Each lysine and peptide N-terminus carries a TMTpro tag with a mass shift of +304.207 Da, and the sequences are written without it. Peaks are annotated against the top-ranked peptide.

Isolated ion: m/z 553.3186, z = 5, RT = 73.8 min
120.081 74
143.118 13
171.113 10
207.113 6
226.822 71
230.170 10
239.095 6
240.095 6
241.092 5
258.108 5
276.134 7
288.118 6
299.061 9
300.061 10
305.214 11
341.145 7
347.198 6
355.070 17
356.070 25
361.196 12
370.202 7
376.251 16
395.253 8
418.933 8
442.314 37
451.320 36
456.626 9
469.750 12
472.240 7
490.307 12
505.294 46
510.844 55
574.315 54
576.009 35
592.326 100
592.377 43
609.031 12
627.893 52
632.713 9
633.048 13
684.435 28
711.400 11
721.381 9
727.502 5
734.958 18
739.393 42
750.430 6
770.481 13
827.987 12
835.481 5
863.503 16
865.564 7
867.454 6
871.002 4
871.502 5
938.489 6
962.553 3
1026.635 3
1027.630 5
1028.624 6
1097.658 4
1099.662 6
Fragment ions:
y1: 451.320
y2++: 442.314
y3++: 510.844
y4++: 592.377
y4+++: 395.253
y5++: 627.893
y5+++: 418.933
y6++: 684.435
y6+++: 456.626
y7++: 734.958
y7+++: 490.307
y8++: 770.481
y9++: 827.987
y10++: 863.503
y10+++: 576.009
y11+++: 609.031
y12+++: 632.713
b1: 376.251
b2: 505.294
b3: 592.326
b4: 739.393
b5: 867.454
b6: 938.489
b3-H2O: 574.315
b4-H2O: 721.381
a4: 711.400
internal AV-CO: 143.118
internal AV: 171.113
internal ADA: 258.108
internal FQ: 276.134
internal DAT: 288.118
imm F: 120.081
tag ion: 305.214
y12+++ isotope: 633.048
Likeliest peptide: AESFQAVADATLAYHKK - 99%
Mods: only the fixed ones
Chemical formula: C107[13C]21H203N25[15N]6O35
Calculated monoisotopic mass: 2761.5585 Da
Precursor mass error: -0.7 ppm

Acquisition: The sample was digested using trypsin. MS/MS acquired on Orbitrap Fusion Lumos.